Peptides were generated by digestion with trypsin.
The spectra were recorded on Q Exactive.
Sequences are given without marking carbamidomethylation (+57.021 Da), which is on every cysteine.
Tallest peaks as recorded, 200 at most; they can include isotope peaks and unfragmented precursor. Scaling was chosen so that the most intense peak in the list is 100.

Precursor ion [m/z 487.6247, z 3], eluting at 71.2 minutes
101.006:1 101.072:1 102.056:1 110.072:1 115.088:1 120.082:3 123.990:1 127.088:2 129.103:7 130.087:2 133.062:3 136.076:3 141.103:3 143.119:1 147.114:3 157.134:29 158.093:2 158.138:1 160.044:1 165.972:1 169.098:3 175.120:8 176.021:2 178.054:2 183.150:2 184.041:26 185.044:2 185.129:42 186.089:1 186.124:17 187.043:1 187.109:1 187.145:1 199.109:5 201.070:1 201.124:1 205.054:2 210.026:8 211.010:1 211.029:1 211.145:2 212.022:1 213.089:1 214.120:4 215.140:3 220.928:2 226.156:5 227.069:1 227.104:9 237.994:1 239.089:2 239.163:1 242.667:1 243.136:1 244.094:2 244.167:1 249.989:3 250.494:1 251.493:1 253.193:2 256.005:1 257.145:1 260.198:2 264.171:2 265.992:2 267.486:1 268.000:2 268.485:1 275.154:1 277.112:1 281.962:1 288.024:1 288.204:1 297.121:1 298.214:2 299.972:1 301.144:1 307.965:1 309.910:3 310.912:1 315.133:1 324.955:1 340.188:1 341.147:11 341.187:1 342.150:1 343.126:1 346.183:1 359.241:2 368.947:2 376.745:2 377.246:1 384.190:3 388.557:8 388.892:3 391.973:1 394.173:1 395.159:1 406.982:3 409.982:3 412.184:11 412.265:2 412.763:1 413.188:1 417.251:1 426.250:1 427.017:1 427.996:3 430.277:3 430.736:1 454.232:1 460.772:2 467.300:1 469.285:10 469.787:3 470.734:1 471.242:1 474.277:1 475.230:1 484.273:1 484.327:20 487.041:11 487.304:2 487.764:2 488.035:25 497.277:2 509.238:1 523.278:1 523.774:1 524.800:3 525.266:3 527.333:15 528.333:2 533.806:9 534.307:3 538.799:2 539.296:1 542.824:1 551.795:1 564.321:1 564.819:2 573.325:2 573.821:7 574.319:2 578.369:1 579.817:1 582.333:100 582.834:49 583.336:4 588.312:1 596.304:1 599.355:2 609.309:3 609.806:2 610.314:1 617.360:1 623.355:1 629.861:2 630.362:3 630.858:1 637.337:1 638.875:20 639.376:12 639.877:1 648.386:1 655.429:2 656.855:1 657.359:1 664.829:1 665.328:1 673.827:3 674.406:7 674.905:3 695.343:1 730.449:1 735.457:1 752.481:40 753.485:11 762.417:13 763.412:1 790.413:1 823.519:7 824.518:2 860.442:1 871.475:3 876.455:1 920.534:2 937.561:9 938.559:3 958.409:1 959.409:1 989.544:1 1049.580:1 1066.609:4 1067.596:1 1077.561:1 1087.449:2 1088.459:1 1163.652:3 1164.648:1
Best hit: IALPENAPKPAAIR
Chance of being right: 0.99
Chemical formula: C66H113N19O18
Monoisotopic mass: 1459.8511 Da
Bond coverage: 12 of 13
Residues the ladder does not order: I1-A2
Fragment matches: 102.056 imm. E; 141.103 int(AP-CO); 157.134 a2; 158.093 y1-NH3; 158.138 a2 M+1; 169.098 int(AP); 175.120 y1; 183.150 int(LP-CO); 185.129 b2; 186.089 int(NA); 199.109 int(PE-CO); 211.145 int(LP); 226.156 int(PK); 227.104 int(PE); 244.094 int(EN); 264.171 y5++; 288.204 y2; 297.121 int(ENA-H2O); 298.214 b3; 315.133 int(ENA); 340.188 int(LPE); 341.147 int(PEN); 342.150 int(PEN) M+1; 359.241 y3; 376.745 y7++; 377.246 y7++ M+1; 388.557 y11+++; 388.892 y11+++ M+1; 412.184 int(PENA); 412.265 y8++; 412.763 y8++ M+1; 413.188 int(PENA) M+1; 426.250 y12+++; 430.277 y4; 454.232 int(LPEN); 460.772 y9-NH3++; 469.285 y9++; 469.787 y9++ M+1; 509.238 int(PENAP); 524.800 y10-H2O++; 527.333 y5; 528.333 y5 M+1; 533.806 y10++; 534.307 y10++ M+1; 573.325 y11-H2O++; 573.821 y11-NH3++; 574.319 y11-NH3++ M+1; 578.369 int(PKPAAI); 582.333 y11++; 582.834 y11++ M+1; 583.336 y11++ M+2; 630.362 y12-NH3++; 630.858 y12-NH3++ M+1; 637.337 int(PENAPK); 638.875 y12++; 639.376 y12++ M+1; 639.877 y12++ M+2; 655.429 y6; 735.457 y7-NH3; 752.481 y7; 753.485 y7 M+1; 823.519 y8; 824.518 y8 M+1; 920.534 y9-NH3; 937.561 y9; 938.559 y9 M+1; 1049.580 y10-NH3; 1066.609 y10; 1163.652 y11; 1164.648 y11 M+1